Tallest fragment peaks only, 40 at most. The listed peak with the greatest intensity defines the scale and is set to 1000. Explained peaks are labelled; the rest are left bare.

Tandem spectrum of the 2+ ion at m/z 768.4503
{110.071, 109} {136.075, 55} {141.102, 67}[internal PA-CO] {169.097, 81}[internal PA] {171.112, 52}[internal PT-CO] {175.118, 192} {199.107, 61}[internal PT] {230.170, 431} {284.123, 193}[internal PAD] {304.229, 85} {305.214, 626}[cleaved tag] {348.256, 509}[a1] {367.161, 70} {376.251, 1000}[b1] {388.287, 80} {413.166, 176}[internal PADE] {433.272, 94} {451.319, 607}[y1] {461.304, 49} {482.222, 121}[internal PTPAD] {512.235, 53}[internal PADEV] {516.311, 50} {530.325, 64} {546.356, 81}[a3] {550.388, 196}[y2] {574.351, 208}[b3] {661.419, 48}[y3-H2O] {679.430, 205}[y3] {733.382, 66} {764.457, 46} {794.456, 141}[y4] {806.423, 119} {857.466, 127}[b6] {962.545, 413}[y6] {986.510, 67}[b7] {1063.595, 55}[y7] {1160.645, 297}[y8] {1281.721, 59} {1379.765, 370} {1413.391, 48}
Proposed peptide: [+304.2071]-APTPADEVK[+304.2071]
P(correct): 99%
Elemental formula: C56[13C]14H116N12[15N]4O21 | Calculated monoisotopic mass: 1534.8852 Da | Error: +0.5 ppm | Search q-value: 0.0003 | From protein: Retinoic acid early-inducible protein 1-delta (Raet1d, Q9JI58) | Protein's organism: Mus musculus | Neutral mass: 1534.886 Da | Residues the ladder does not order: P4-A5

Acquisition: Material from Mus musculus was analysed. Proteolytic enzyme: trypsin. Instrument for these spectra: Orbitrap Fusion Lumos.